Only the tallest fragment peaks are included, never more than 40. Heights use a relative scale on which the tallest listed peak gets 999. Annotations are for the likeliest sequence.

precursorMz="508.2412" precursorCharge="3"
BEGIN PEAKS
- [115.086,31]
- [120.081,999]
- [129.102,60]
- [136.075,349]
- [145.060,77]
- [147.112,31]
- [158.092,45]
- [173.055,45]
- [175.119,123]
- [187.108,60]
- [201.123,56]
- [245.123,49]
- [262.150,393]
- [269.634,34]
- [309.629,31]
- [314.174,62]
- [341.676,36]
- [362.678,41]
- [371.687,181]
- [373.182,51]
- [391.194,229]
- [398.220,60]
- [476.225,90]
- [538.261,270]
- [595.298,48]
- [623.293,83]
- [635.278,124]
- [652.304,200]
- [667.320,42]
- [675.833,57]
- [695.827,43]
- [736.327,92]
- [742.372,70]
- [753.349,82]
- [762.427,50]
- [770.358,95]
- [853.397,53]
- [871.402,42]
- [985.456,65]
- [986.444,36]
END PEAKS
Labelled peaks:
- 175.119: y1+ +R
- 262.150: y2+ +S
- 391.194: y3+ +E
- 538.261: y4+ +F
- 269.634: y4++
- 652.304: y5+ +N
- 753.349: y6+ +T
- 675.833: y10++
- 173.055: b2+ +DG
- 476.225: b4+ +FR
- 623.293: b5+ +F
- 770.358: b6+ +F
- 871.402: b7+ +T
- 985.456: b8+ +N
- 158.092: y1-NH3+
- 245.123: y2-NH3+
- 373.182: y3-H2O+
- 635.278: y5-NH3+
- 736.327: y6-NH3+
- 667.320: y10-NH3++
- 695.827: y11-NH3++
- 853.397: b7-H2O+
- 145.060: a2+
- 595.298: a5+
- 120.081: immonium F
Suggested sequence: DGFRFFTNFESR
Confidence in the match: confident
Other possibilities: none close
Modified residues: none | Elemental formula: C70H95N19O20 | Calculated mass: 1521.7001 Da | Explained intensity: 75% | Bonds covered: 9 of 11 | From protein: Pyridoxine-5'-phosphate oxidase (PNPO, Q9NVS9) | Species: Homo sapiens | Measured neutral mass: 1521.702 Da | Stretches of unproven order: D1-G2, F3-R4

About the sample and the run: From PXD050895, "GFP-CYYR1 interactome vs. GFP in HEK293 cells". Derived from Homo sapiens. Experimental condition: strain: HEK293; material: cell lysate; extract: GFP-Trap affinity pull-down. The sample was digested using trypsin. MS2 spectra: HCD, acquired on Q Exactive HF-X.